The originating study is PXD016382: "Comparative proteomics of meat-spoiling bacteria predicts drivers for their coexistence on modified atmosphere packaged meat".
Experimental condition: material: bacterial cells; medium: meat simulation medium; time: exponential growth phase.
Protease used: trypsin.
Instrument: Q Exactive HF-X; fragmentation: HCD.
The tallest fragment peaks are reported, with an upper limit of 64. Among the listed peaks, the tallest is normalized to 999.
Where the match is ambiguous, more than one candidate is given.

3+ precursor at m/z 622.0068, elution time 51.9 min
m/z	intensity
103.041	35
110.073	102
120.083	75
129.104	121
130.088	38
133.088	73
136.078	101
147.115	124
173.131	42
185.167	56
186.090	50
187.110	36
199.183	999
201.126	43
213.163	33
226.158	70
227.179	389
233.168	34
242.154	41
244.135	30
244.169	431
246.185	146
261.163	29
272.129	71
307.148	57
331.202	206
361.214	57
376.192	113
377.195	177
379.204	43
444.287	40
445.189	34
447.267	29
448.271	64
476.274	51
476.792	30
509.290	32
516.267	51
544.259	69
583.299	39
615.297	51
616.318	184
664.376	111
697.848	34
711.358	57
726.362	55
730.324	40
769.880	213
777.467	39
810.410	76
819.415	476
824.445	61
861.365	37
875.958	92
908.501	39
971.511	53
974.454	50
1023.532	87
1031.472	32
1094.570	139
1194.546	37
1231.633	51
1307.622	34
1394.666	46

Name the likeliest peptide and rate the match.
{"IIVSGYHADMIGYLSPK": "90%"}

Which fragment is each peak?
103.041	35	unknown
110.073	102	immonium H
120.083	75	unknown
129.104	121	y1-H2O
130.088	38	y1-NH3
133.088	73	unknown
136.078	101	immonium Y
147.115	124	y1
173.131	42	LS-CO internal
185.167	56	IV-CO internal
186.090	50	unknown
187.110	36	VS internal
199.183	999	a2
201.126	43	LS internal
213.163	33	IV internal
226.158	70	y2-H2O
227.179	389	b2
233.168	34	unknown
242.154	41	unknown
244.135	30	VSG internal
244.169	431	y2
246.185	146	unknown
261.163	29	unknown
272.129	71	unknown
307.148	57	unknown
331.202	206	y3
361.214	57	unknown
376.192	113	unknown
377.195	177	unknown
379.204	43	unknown
444.287	40	y4
445.189	34	SGYH internal
447.267	29	IGYL internal
448.271	64	unknown
476.274	51	unknown
476.792	30	unknown
509.290	32	unknown
516.267	51	unknown
544.259	69	unknown
583.299	39	unknown
615.297	51	unknown
616.318	184	y11++
664.376	111	y6
697.848	34	y12++
711.358	57	unknown
726.362	55	y13++
730.324	40	unknown
769.880	213	y14++
777.467	39	y7
810.410	76	y15-H2O++
819.415	476	y15++
824.445	61	unknown
861.365	37	unknown
875.958	92	y16++
908.501	39	y8
971.511	53	unknown
974.454	50	unknown
1023.532	87	y9
1031.472	32	unknown
1094.570	139	y10
1194.546	37	unknown
1231.633	51	y11
1307.622	34	unknown
1394.666	46	unknown

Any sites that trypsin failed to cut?
The peptide contains none.

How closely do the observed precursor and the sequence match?
Calculated m/z: 621.9940; error: +20.6 ppm.

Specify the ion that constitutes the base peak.
m/z 199.183 is a2: the first 2 residues (II), charge 1+, minus CO.